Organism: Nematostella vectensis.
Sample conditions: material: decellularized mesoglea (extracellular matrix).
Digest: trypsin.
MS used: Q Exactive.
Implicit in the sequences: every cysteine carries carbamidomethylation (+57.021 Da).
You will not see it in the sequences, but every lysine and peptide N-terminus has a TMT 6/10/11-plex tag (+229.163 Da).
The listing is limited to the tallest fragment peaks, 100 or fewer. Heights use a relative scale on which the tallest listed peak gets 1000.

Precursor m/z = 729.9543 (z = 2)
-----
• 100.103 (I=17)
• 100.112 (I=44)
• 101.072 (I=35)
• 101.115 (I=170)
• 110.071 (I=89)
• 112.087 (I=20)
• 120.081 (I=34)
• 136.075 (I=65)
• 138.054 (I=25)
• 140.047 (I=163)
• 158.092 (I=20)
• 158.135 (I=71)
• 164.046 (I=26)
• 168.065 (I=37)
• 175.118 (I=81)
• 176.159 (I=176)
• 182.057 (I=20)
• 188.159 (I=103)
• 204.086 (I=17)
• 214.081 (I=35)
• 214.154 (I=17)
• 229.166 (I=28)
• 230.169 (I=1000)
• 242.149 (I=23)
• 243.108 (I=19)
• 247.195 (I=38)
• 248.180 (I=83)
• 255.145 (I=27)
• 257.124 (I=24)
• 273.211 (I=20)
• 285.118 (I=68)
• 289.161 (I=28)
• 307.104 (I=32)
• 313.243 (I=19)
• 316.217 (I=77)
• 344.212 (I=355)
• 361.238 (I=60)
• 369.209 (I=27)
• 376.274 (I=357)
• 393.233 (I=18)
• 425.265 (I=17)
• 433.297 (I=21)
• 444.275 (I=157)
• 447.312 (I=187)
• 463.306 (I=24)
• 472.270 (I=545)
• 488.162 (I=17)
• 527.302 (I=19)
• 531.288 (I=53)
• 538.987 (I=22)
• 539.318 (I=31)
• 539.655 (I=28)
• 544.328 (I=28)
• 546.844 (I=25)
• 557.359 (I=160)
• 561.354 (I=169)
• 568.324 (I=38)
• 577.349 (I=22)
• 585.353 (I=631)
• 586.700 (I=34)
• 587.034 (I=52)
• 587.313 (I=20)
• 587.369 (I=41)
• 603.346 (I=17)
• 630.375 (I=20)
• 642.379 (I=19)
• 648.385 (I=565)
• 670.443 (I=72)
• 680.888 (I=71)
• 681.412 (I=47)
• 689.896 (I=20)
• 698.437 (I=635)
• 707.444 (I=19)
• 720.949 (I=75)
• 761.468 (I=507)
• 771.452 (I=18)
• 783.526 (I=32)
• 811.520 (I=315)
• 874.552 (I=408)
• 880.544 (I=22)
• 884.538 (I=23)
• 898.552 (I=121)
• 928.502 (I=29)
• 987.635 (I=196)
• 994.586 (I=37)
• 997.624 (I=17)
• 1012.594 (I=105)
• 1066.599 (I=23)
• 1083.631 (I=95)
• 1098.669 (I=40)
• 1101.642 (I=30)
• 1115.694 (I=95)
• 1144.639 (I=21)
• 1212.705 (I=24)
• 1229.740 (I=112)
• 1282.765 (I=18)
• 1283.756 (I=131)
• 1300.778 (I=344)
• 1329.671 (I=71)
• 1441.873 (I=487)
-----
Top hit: NQLIISNAK
Probability correct: 0.99
Could also be: nothing close
Modifications: only the fixed ones
Elemental formula: C59[13C]8H117N15[15N]2O18
Error: -2.1 ppm
Explained intensity: 67%
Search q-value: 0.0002
Observed mass: 1457.894 Da
Order not shown by the fragments: none
Fragment ions: y(1) (376.274), y(2) (447.312), y(3) (561.354), y(4) (648.385), y(5) (761.468), y(6) (874.552), y(7) (987.635), y(8) (1115.694), b(1) (344.212), b(2) (472.270), b(3) (585.353), b(4) (698.437), b(5) (811.520), b(6) (898.552), b(7) (1012.594), b(8) (1083.631), y(3)-NH3 (544.328), y(4)-H2O (630.375), y(8)-NH3 (1098.669), b(3)-NH3 (568.324), b(4)-NH3 (681.412), b(6)-H2O (880.544), b(7)-H2O (994.586), b(8)-NH3 (1066.599), a(1) (316.217), a(2) (444.275), a(3) (557.359), a(4) (670.443), a(5) (783.526), prec-H2O²⁺ (720.949), int. QL-CO (214.154), int. QL (242.149), imm(Q) (101.072), tag ion (230.169)